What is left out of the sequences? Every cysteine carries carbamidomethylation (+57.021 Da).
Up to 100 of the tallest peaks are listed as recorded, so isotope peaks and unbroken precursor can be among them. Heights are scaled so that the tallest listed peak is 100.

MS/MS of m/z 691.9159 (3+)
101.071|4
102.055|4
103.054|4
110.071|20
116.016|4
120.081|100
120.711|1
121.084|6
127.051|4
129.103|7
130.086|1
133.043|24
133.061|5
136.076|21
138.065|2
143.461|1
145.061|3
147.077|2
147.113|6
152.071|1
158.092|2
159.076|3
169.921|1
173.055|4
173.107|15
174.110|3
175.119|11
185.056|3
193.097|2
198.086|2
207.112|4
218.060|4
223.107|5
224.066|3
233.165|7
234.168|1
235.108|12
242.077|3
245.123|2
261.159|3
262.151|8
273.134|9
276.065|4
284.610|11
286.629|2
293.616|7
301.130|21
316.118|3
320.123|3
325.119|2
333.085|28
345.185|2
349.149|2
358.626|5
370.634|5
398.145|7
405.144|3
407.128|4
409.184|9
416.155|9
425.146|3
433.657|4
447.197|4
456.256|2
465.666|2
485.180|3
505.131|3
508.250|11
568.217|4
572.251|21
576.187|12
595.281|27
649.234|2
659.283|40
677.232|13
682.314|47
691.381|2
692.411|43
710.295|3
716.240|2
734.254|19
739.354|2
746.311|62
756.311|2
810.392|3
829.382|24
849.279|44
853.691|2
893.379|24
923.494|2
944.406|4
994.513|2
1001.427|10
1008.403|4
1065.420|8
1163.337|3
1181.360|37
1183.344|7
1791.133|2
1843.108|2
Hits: {"HYDCTGDCGDFSSYM(ox)SR": 0.99}
PTMs: oxidation on M15
Theoretical neutral mass: 2072.7299 Da
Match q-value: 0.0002
Organism: Danio rerio
Residues the ladder does not order: H1-Y2
Assigned peaks: 175.12 -> y1+ | 262.15 -> y2+ | 409.18 -> y3+ | 572.25 -> y4+ | 286.63 -> y4++ | 659.28 -> y5+ | 746.31 -> y6+ | 893.38 -> y7+ | 447.20 -> y7++ | 1008.40 -> y8+ | 1065.42 -> y9+ | 301.13 -> b2+ | 416.16 -> b3+ | 576.19 -> b4+ | 677.23 -> b5+ | 734.25 -> b6+ | 849.28 -> b7+ | 425.15 -> b7++ | 1181.36 -> b10+ | 158.09 -> y1-NH3+ | 245.12 -> y2-NH3+ | 345.19 -> y3-CH4SO+ | 508.25 -> y4-CH4SO+ | 595.28 -> y5-CH4SO+ | 682.31 -> y6-CH4SO+ | 829.38 -> y7-CH4SO+ | 944.41 -> y8-CH4SO+ | 1001.43 -> y9-CH4SO+ | 398.15 -> b3-H2O+ | 716.24 -> b6-H2O+ | 358.63 -> b6-H2O++ | 1163.34 -> b10-H2O+ | 273.13 -> a2+ | 649.23 -> a5+ | 145.06 -> int GD-CO | 159.08 -> int TG | 173.06 -> int GD | 207.11 -> int FS-CO | 218.06 -> int CG | 235.11 -> int FS | 276.07 -> int DC | 320.12 -> int GDF | 333.09 -> int GDC | 110.07 -> H immonium | 120.08 -> F immonium | 133.04 -> C(cam) immonium | 136.08 -> Y immonium | 121.08 -> F immonium isotope

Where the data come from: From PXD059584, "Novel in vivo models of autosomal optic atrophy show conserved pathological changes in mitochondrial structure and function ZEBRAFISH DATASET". Species sampled: Danio rerio. Proteins were proteolysed with trypsin. Data acquired on Q Exactive. Charge deconvolution was applied to those fragments whose charge was readable.